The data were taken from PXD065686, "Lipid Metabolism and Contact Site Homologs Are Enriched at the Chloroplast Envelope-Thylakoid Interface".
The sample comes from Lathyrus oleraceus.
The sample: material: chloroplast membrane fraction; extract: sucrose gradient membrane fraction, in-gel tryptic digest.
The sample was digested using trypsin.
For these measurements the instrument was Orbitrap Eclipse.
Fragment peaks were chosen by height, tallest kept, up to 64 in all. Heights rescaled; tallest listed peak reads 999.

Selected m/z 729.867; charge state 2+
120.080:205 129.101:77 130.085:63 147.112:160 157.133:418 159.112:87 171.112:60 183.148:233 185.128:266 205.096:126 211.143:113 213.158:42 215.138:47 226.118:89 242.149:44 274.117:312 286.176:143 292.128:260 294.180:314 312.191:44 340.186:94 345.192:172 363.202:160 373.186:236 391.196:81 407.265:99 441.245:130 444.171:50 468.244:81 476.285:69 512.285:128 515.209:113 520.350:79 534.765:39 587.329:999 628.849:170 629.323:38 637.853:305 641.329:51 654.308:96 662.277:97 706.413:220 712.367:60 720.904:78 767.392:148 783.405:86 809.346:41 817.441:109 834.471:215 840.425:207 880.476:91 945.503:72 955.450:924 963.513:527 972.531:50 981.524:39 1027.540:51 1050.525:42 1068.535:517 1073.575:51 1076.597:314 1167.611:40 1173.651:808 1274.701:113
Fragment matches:
120.080 → F immonium
129.101 → y1-H2O
130.085 → y1-NH3
147.112 → y1
205.096 → b2
274.117 → b3-H2O
292.128 → b3
294.180 → y2
363.202 → a4
373.186 → b4-H2O
391.196 → b4
441.245 → y3
512.285 → y4
534.765 → y10++
641.329 → y5
712.367 → y6
783.405 → y7
840.425 → y8
955.450 → y9
1050.525 → y10-H2O
1068.535 → y10
1167.611 → y11
Match: FGSVIN[+0.9840]GAAEAFFK
Probability: 0.99
Could also be: -
Chemical formula: C69H99N15O20
Theoretical neutral mass: 1457.7191 Da
Intensity explained: 38%
From protein: Preprotein translocase subunit scy2 (KIW84_032227, A0A9D5AWC1)
Measured neutral mass: 1457.719 Da
Residues whose order the peaks leave open: F1-G2